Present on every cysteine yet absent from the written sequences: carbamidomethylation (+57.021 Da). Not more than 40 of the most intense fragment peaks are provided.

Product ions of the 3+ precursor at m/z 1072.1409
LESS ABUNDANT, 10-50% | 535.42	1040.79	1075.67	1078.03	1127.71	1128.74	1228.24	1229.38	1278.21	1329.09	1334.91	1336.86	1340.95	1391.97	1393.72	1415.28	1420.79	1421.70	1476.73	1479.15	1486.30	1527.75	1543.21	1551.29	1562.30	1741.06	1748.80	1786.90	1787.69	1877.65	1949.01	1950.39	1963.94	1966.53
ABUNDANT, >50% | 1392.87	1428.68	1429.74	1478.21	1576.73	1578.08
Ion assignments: 1576.73 (z13), 1075.67 (z18(2+)), 1228.24 (z21(2+)), 1391.97 (z24(2+))
What it could be:
  DEDGDLVAFSSDEELTM[Oxidation]AMSYVKDDIFR - 40%
  DEDGDLVAFSSDEELTMAM[Oxidation]SYVKDDIFR - 20%
Localization is not certain.
Observed mass: 3213.401 Da

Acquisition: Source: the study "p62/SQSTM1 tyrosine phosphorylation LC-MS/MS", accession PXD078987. Species sampled: Homo sapiens. Conditions of this sample: strain: HEK293T; material: cells; genotype: Flag-p62 with wild-type Lck overexpression; treatment: pervanadate; time: 24 h transfection, 20 min pervanadate; extract: anti-Flag immunoprecipitate, in-gel tryptic digest. Enzymatic digestion was performed using trypsin. MS instrument: LTQ Orbitrap Elite | fragmentation: ETD. Fragments were measured at unit resolution, so match them within 0.5 m/z.